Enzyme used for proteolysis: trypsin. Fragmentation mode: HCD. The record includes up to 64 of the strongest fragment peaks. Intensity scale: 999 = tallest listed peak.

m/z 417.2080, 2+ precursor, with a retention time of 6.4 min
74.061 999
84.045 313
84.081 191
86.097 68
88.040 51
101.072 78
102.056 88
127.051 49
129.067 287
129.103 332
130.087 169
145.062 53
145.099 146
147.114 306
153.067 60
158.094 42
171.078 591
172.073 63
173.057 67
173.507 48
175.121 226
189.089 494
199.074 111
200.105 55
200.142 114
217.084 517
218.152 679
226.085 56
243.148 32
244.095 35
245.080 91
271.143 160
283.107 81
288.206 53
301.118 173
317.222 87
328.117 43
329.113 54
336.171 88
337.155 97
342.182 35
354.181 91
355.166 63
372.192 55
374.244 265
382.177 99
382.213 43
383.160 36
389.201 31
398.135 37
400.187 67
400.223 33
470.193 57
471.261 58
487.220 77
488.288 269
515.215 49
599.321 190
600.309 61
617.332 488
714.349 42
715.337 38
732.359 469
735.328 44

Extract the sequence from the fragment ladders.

In neutral form, the 2+ precursor at m/z 417.2080 has a mass of 832.401 Da.

y-ion ladder, read starting at the C-terminus, from H2O plus a proton (19.018):
y1 147.114: +128.096 = K
y2 218.152: +71.038 = A
y3 317.222: +99.070 = V
y4 374.244: +57.022 = G
y5 488.288: +114.044 = N
y6 617.332: +129.044 = E
y7 732.359: +115.027 = D
Gap between the last y ion and the whole peptide (MH+): 101.05 = T

The match is the peptide TDENGVAK. Its calculated mass is 832.393 Da.

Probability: 99%
Marked peaks: a1 = 74.061, imm. E-H2O = 84.045, imm. K-NH3 = 84.081, imm. D = 88.040, imm. E = 102.056, y1-H2O = 129.103, y1-NH3 = 130.087, y1 = 147.114, internal NG = 172.073, a2 = 189.089, b2-H2O = 199.074, y2-H2O = 200.142, b2 = 217.084, y2 = 218.152, internal EN-H2O = 226.085, internal EN = 244.095, internal DE = 245.080, internal NGV = 271.143, internal ENG-H2O = 283.107, internal ENG = 301.118, y3 = 317.222, b3-H2O = 328.117, internal NGVA = 342.182, y4 = 374.244, internal ENGV = 400.187, y5-NH3 = 471.261, y5 = 488.288, y6-H2O = 599.321, y6-NH3 = 600.309, y6 = 617.332, y7-H2O = 714.349, y7-NH3 = 715.337, y7 = 732.359